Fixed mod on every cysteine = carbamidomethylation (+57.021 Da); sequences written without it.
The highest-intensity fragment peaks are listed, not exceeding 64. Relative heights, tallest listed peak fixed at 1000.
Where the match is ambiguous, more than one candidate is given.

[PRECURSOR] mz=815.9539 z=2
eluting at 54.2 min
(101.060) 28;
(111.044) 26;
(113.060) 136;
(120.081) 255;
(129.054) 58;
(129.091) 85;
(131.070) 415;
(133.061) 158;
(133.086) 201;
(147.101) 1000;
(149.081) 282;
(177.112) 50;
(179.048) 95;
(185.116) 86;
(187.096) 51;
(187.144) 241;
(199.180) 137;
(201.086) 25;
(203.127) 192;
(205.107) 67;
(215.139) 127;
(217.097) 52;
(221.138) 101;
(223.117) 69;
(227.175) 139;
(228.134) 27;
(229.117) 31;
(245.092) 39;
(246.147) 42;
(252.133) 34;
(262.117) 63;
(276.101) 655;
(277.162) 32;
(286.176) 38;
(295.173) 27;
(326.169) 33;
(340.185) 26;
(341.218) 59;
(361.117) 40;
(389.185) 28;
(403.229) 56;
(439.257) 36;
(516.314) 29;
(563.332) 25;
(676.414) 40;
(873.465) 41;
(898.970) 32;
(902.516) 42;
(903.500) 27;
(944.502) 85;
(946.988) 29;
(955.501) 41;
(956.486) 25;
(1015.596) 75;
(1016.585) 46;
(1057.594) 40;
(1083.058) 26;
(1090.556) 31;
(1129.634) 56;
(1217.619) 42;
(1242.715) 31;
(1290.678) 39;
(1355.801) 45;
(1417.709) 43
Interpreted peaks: y1 at 179.048, y2 at 276.101, y3 at 389.185, y11 at 1290.678, b2 at 227.175, b3 at 341.218, b10 at 1129.634, b11 at 1242.715, b12 at 1355.801, a2 at 199.180, int(PEL) at 340.185
Possible sequences:
* ILNPELAIQHILPC 40%
* LLNPELAIQHILPC 15%
* ILNPEIAIQHILPC 15%
Measured neutral mass: 1629.893 Da

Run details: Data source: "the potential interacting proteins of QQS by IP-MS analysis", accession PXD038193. The sample analysed here came from Arabidopsis thaliana. Sample conditions: material: anthers; time: flower stage 12-15; genotype: QQS overexpression (35S:QQS-GFP); extract: anti-GFP immunoprecipitation. Digest: trypsin. MS/MS on LTQ, fragmentation by HCD.